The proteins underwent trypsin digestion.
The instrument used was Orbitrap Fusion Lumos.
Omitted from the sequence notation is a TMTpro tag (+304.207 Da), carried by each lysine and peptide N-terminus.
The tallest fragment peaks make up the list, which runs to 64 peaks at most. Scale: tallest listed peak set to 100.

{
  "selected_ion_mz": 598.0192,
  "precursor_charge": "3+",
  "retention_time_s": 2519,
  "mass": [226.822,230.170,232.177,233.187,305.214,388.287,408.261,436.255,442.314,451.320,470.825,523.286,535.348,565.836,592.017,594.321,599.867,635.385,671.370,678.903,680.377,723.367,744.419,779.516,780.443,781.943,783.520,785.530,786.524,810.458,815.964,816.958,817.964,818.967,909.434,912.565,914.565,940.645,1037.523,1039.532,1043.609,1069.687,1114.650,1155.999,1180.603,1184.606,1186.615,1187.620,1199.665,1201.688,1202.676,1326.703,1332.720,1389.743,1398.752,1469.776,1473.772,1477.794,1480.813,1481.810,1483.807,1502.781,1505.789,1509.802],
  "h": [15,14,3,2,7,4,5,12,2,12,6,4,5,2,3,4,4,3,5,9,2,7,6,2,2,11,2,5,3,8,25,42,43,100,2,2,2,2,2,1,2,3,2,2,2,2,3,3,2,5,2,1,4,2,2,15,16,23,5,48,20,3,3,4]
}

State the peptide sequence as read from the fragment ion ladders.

Given a precursor m/z of 598.0192 and a charge of 3+, the neutral mass equals 1791.036 Da.

Series: y; read from: C-terminus; start: water plus a proton (19.018):
y1 451.320: +432.302 = K(+304.21)
y3 940.645: +489.325 = a gap that fits G + K(+304.21) (order open)
y4 1069.687: +129.042 = E
From the end of the y ladder to the whole peptide (MH+): 722.36 = an unresolved gap

b series, read from the N-terminus, beginning at a proton (1.007):
b1 436.255: +435.248 = M with the terminal +304.21
b2 523.286: +87.031 = S
b3 594.321: +71.035 = A
b4 723.367: +129.046 = E
b ion 909.434: +186.067 = a gap that fits W, or A + D, or E + G (order open)
Whole peptide (MH+, less water) minus the last b ion: 864.60 = a gap consistent with K(+304.21) + K(+304.21)

From b 909.434, y 940.645 and the neutral mass: 57.03 = G
From b 909.434, y 451.320 and the neutral mass: 432.30 = K(+304.21)

The peptide assignment is MSAEEGKK, for which the calculated mass is 1791.038 Da.

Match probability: 99%
Ion assignments: 451.320: y1 | 436.255: b1 | 678.903: y7++ | 305.214: whole tag | 723.367: b4 | 470.825: y3++ | 671.370: b7++ | 535.348: y4++ | 408.261: a1 | 523.286: b2 | 599.867: y5++ | 594.321: b3 | 592.017: parent-H2O+++ | 635.385: y6++ | 1069.687: y4 | 940.645: y3 | 909.434: b6 | 442.314: y2++